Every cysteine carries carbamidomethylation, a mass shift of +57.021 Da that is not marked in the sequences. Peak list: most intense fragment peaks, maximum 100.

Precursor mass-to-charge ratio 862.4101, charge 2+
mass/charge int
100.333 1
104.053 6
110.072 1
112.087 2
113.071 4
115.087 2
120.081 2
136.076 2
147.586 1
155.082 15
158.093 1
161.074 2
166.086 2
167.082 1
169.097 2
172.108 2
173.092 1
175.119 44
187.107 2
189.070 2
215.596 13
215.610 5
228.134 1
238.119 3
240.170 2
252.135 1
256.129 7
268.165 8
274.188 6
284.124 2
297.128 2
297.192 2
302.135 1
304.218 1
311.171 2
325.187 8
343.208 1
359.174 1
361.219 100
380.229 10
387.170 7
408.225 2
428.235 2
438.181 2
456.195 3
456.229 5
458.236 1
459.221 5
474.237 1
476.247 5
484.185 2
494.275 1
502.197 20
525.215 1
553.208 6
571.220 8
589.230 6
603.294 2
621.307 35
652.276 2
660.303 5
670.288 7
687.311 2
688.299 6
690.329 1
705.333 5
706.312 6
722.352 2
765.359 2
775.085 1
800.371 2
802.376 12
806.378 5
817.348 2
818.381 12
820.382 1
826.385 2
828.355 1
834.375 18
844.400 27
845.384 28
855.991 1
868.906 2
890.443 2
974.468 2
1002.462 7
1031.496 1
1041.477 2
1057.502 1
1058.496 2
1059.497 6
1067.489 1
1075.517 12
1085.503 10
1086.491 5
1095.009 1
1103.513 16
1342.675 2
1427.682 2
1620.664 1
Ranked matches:
#1 QREEYQPATPGLGMF, high
Mods: none | Mass error: +1.2 ppm | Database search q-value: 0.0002 | Protein match: Transmembrane emp24 domain-containing protein 9 (TMED9, Q9BVK6) | Observed mass: 1722.806 Da | Specificity: one end was not made by the enzyme | Order not fixed by the main ion series: Q1-Y5, P7-A8, P10-G13
Annotated peaks:
m/z 104.053: Imm-M
m/z 112.087: Imm-R-NH3
m/z 120.081: Imm-F
m/z 136.076: Imm-Y
m/z 166.086: y1
m/z 228.134: internal-GLG
m/z 238.119: internal-TPG-H2O
m/z 256.129: internal-TPG
m/z 268.165: internal-PGL
m/z 297.128: y2
m/z 325.187: internal-PGLG
m/z 359.174: internal-GLGM
m/z 456.229: internal-PGLGM
m/z 621.307: y6
m/z 688.299: b5-H2O
m/z 706.312: b5
m/z 722.352: y7
m/z 806.378: a6
m/z 817.348: b6-NH3
m/z 834.375: b6
m/z 890.443: y9
m/z 974.468: a8
m/z 1002.462: b8
m/z 1075.517: a9
m/z 1085.503: b9-H2O
m/z 1086.491: b9-NH3
m/z 1103.513: b9
m/z 1427.682: b13

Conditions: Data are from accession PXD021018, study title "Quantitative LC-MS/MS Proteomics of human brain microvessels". The sample was prepared from Homo sapiens. Experimental condition: material: brain microvessels; extract: tryptic peptides (FASP). The digest was prepared with trypsin. These are HCD spectra acquired on Q Exactive HF.